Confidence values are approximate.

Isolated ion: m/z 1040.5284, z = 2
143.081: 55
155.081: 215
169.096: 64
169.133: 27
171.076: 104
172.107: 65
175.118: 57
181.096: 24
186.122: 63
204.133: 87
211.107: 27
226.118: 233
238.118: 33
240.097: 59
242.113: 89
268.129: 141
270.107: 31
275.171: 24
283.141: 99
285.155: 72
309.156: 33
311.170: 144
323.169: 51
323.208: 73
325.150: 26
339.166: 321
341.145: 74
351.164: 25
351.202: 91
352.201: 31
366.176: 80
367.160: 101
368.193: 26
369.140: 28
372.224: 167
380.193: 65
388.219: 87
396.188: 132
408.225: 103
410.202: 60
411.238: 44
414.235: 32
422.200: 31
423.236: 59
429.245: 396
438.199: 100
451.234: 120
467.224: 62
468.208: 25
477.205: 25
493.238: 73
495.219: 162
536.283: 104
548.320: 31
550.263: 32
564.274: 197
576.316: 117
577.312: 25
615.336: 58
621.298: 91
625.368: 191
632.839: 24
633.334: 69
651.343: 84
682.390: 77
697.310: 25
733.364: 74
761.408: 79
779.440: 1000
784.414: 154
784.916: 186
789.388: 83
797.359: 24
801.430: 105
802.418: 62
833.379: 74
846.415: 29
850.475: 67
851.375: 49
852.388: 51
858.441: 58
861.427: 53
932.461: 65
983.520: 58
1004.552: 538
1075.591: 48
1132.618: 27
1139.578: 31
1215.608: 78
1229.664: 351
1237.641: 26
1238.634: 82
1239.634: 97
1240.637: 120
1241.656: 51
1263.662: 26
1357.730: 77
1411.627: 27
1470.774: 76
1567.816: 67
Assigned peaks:
- 204.133: y2
- 275.171: y3
- 372.224: y4
- 429.245: y5
- 625.368: y7
- 682.390: y8
- 779.440: y9
- 850.475: y10
- 1004.552: y12
- 1075.591: y13
- 1132.618: y14
- 1229.664: y15
- 615.336: y15^2
- 1357.730: y17
- 186.122: y2-H2O
- 270.107: b3-H2O
- 367.160: b4-H2O
- 833.379: b10-H2O
- 226.118: int. PGA
- 242.113: int. GPS
- 283.141: int. GAPG
- 309.156: int. GPPG
- 311.170: int. GPVG
- 323.169: int. PPGA
- 339.166: int. PSGP
- 351.202: int. PGPV
- 380.193: int. PGAPG
- 408.225: int. PGPVG
- 493.238: int. PSGPPG
ID: ETGPSGPPGAPGAPGAPGPVGPAGK
Match confidence: 0.99
Next best: none in contention
PTMs: none | Precursor error: +1.8 ppm | Intensity explained: 49% | Bonds covered: 13 of 24 | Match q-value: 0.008 | Precursor neutral mass: 2079.042 Da | Specificity: one end was not made by the enzyme | Order not fixed by the main ion series: E1-P8, G9-A10, P14-G15, P19-V20, G24-K25

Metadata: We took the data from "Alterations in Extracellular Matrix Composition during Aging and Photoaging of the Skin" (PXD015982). Experimental condition: organism: Homo sapiens; material: skin, forearm (sun-exposed); extract: insoluble ECM fraction (CNBr digest). Digestion protease: trypsin. The peptide ions were fragmented by HCD; the mass spectrometer was LTQ Orbitrap Velos.